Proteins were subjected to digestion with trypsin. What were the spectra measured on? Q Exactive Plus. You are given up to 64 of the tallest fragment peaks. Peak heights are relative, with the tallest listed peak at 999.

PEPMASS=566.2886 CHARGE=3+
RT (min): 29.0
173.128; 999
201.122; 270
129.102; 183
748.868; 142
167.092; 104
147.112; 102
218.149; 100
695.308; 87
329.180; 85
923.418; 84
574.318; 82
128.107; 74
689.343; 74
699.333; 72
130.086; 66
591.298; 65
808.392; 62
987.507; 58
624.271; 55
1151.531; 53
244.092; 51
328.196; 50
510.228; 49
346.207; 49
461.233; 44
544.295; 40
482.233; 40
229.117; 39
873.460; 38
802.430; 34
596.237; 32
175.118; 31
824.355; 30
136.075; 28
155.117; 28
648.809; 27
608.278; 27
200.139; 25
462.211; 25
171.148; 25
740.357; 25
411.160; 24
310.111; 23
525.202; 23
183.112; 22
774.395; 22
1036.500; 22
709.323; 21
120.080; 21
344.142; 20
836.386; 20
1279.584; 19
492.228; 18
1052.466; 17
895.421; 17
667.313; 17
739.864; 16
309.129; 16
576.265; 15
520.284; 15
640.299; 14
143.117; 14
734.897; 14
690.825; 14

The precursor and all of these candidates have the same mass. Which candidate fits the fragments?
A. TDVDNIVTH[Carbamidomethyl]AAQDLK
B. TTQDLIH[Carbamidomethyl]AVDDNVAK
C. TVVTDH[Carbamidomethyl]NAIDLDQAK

TVVTDH[Carbamidomethyl]NAIDLDQAK, option C. Ion matches (b and y): 3 for A, 4 for B and 16 for C.

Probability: 85%
Peaks accounted for:
147.112	y_1
218.149	y_2
346.207	y_3
461.233	y_4
574.318	y_5
689.343	y_6
802.430	y_7
873.460	y_8
987.507	y_9
591.298	y_10^2
648.809	y_11^2
699.333	y_12^2
748.868	y_13^2
201.122	b_2
895.421	b_8
740.357	b_13^2
129.102	y_1-H2O
130.086	y_1-NH3
200.139	y_2-H2O
328.196	y_3-H2O
329.180	y_3-NH3
1279.584	y_11-NH3
640.299	y_11-NH3^2
690.825	y_12-NH3^2
739.864	y_13-H2O^2
183.112	b_2-H2O
173.128	a_2
229.117	internal ID
244.092	internal DQ
309.129	internal H[Carbamidomethyl]N
310.111	internal DH[Carbamidomethyl]
344.142	internal DLD
411.160	internal TDH[Carbamidomethyl]
510.228	internal VTDH[Carbamidomethyl]
525.202	internal TDH[Carbamidomethyl]N